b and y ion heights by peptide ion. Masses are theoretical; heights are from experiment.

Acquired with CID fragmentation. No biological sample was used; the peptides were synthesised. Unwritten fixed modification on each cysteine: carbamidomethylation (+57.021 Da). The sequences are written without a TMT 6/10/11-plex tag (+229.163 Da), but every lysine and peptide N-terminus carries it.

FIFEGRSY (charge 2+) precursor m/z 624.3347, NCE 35
182.081	2	y1
241.622	1	y4^2
269.113	9	y2
377.239	26	b1
379.677	1	y6^2
425.214	2	y3
436.219	3	y7^2
482.236	92	y4
490.323	94	b2
533.798	49	b7^2
611.278	9	y5
637.391	22	b3
758.347	23	y6
766.434	100	b4
823.455	11	b5
871.431	32	y7

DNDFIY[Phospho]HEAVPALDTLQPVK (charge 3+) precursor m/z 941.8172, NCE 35
286.702	1	y3^2
345.197	3	b1
376.276	25	y1
407.273	1	y5^2
459.240	2	b2
475.344	5	y2
515.311	1	y7^2
571.853	4	y8^2
572.397	47	y3
574.267	8	b3
607.371	4	y9^2
655.898	10	y10^2
672.279	18	b8^2
700.456	16	y4
705.432	11	y11^2
707.798	56	b9^2
721.335	6	b4
740.950	10	y12^2
757.332	60	b10^2
805.472	10	y13^2
813.540	11	y5
834.419	17	b5
841.377	23	b12^2
874.001	12	y14^2
897.919	25	b13^2
914.587	100	y6
955.432	13	b14^2
995.516	4	y15^2
1005.956	16	b15^2
1029.614	14	y7
1052.058	2	y16^2
1062.498	10	b16^2
1077.449	8	b6
1125.592	11	y17^2
1126.527	64	b17^2
1142.698	7	y8
1175.054	6	b18^2
1183.106	3	y18^2
1213.735	5	y9
1214.508	5	b7
1224.588	12	b19^2
1240.127	3	y19^2
1310.788	46	y10
1343.551	2	b8
1409.857	5	y11
1414.588	7	b9
1480.894	2	y12
1513.656	26	b10
1610.709	1	b11

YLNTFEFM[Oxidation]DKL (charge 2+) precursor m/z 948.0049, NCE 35
393.234	18	b1
489.360	100	y2
506.318	20	b2
587.804	2	y7^2
604.387	8	y3
620.361	16	b3
638.328	2	y8^2
721.408	16	b4
751.422	4	y4
868.477	25	b5
882.458	76	b10^2
898.491	20	y5
997.519	31	b6
1027.533	10	y6
1144.588	12	b7
1174.602	12	y7
1275.649	10	y8
1291.623	5	b8
1389.692	16	y9
1406.650	60	b9
1502.776	12	y10

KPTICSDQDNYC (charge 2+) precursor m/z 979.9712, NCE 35
342.112	1	y2
456.155	1	y3
571.182	1	y4
573.341	2	b6^2
587.428	30	b1
630.855	30	b7^2
684.481	1	b2
694.884	10	b8^2
699.240	4	y5
752.398	56	b9^2
785.529	6	b3
809.419	57	b10^2
814.267	2	y6
890.951	100	b11^2
898.613	12	b4
901.299	6	y7
1058.643	6	b5
1061.330	2	y8
1145.675	2	b6
1260.702	16	b7
1372.514	12	y11
1388.761	5	b8
1503.788	4	b9
1617.831	2	b10

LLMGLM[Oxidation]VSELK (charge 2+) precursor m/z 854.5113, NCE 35
343.254	57	b1
376.276	62	y1
456.338	95	b2
476.273	2	y6^2
489.360	84	y2
561.326	2	y8^2
587.379	95	b3
618.402	33	y3
626.846	2	y9^2
644.400	47	b4
683.388	3	y10^2
705.434	100	y4
757.484	79	b5
804.503	58	y5
904.520	36	b6
951.538	39	y6
1003.588	49	b7
1064.622	18	y7
1090.620	13	b8
1121.644	92	y8
1219.663	47	b9
1252.684	66	y9
1332.747	45	b10
1365.768	54	y10

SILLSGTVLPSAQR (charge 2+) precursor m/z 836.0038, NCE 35
303.178	1	y2
317.202	24	b1
374.215	2	y3
430.286	44	b2
461.247	3	y4
543.370	76	b3
558.299	59	y5
656.454	66	b4
671.383	34	y6
743.486	34	b5
770.452	20	y7
800.508	11	b6
871.500	14	y8
901.556	24	b7
928.521	50	y9
1000.624	29	b8
1015.553	100	y10
1113.708	63	b9
1128.637	66	y11
1241.721	47	y12
1297.793	2	b11
1354.805	19	y13
1368.830	2	b12
1496.889	7	b13